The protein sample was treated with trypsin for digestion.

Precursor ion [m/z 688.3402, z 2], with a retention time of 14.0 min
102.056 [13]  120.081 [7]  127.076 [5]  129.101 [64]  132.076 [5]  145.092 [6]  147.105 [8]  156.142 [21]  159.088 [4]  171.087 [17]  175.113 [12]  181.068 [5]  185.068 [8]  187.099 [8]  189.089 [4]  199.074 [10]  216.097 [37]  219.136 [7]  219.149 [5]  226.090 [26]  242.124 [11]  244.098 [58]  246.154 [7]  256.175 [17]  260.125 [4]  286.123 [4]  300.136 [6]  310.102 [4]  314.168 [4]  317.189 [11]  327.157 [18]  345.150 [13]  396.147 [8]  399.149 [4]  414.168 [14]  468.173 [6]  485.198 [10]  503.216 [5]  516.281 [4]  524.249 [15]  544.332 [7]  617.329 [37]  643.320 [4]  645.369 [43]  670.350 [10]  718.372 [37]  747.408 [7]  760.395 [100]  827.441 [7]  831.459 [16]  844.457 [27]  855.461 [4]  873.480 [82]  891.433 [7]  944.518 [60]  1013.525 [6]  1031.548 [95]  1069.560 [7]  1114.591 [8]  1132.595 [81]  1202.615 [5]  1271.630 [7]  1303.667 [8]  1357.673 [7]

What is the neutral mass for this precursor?
1374.666 Da, the result of (m/z minus 1.00728) times 2.

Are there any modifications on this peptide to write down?
No, there is none to report.

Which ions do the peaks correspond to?
246.154 y2 +AR, 645.369 y6, 760.395 y7 +D, 873.480 y8 +I, 944.518 y9 +A, 1031.548 y10 +S, 516.281 y10++, 1132.595 y11 +T, 855.461 y8-H2O, 1114.591 y11-H2O, 485.198 b5-H2O, 216.097 a2, 260.125 int. TSA, 102.056 Imm-E

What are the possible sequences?
NETSAIDTNIAAR (prob. 90%)